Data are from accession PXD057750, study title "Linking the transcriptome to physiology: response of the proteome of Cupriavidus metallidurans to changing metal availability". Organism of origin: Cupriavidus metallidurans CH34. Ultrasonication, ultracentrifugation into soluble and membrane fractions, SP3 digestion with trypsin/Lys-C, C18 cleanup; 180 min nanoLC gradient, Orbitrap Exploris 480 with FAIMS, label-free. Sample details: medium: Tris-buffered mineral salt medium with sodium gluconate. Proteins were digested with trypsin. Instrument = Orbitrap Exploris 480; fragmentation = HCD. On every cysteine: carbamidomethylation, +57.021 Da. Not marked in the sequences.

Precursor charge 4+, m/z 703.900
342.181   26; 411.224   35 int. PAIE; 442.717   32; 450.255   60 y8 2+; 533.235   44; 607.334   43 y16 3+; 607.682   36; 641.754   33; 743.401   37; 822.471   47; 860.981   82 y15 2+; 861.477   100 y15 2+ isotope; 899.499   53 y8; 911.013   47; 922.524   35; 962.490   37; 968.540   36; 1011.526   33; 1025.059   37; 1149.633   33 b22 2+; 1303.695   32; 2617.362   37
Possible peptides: {"LAPAIEAVLDVPFLHIVDPTADALRR": "60%"}